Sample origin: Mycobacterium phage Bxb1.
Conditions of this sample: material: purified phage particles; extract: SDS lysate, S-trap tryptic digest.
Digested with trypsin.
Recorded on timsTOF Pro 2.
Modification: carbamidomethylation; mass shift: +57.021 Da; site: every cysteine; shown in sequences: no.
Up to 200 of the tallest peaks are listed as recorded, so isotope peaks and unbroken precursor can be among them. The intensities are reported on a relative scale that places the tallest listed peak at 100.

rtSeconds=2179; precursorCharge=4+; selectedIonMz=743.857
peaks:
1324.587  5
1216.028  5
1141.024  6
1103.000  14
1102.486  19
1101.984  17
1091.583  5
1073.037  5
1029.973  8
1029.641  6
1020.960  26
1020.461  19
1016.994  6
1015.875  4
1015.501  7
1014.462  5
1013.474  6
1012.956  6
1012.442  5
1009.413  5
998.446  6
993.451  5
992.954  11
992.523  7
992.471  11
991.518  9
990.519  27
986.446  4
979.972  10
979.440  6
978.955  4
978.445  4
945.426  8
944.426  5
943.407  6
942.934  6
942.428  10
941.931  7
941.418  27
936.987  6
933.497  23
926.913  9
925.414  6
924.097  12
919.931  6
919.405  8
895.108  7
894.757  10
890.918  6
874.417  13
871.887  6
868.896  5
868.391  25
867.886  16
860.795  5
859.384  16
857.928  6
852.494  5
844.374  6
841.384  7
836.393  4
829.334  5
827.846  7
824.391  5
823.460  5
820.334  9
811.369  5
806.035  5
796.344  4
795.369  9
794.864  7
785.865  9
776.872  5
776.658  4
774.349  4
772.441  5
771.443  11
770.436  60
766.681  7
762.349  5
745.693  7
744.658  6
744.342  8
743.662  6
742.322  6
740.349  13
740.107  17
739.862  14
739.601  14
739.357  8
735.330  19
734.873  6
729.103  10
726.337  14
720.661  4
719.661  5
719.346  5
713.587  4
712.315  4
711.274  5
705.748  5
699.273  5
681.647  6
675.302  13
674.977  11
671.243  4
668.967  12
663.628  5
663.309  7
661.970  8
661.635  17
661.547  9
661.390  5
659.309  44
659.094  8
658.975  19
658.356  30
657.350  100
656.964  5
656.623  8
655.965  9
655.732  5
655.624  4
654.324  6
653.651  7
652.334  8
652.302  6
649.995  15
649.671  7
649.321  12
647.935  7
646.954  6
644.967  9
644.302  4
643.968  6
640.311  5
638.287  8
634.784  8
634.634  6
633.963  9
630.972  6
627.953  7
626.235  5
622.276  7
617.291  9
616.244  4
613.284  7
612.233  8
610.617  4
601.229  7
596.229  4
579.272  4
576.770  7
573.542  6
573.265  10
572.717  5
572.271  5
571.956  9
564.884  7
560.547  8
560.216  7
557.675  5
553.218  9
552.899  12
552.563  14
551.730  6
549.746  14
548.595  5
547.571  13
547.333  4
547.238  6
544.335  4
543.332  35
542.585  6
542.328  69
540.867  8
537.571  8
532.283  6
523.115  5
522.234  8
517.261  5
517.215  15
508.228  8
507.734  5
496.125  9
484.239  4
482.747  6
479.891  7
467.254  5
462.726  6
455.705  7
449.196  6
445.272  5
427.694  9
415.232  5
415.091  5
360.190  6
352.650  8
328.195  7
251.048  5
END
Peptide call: GFSADHSQIAQTKDTM(+15.99)FTGYLDPVQAK, probability 0.90
Modifications: oxidation on M16
Residues whose order the peaks leave open: G1-I9, Q11-M16, V24-K27
Annotation: 328.195 y3-H2O, 445.272 y4, 467.254 y8(2+), 507.734 b10(2+), 542.328 y5, 543.332 y5 M+1, 544.335 y5 M+2, 613.284 b12-H2O(2+), 627.953 b17(3+), 653.651 y17(3+), 657.350 y6, 658.356 y6 M+1, 661.635 b18(3+), 661.970 b18(3+) M+1, 735.330 b14-NH3(2+), 739.357 p-H2O(4+), 739.601 p-NH3(4+), 770.436 y7, 771.443 y7 M+1, 772.441 y7 M+2, 867.886 b16(2+), 868.391 b16(2+) M+1, 868.896 b16(2+) M+2, 925.414 b9-H2O, 933.497 y8, 941.418 b17(2+), 979.972 y17(2+), 990.519 y9, 991.518 y9 M+1, 992.523 y9 M+2, 1014.462 b10, 1015.501 y18(2+), 1020.461 b19(2+), 1020.960 b19(2+) M+1, 1101.984 b20(2+), 1102.486 b20(2+) M+1, 1216.028 b22(2+)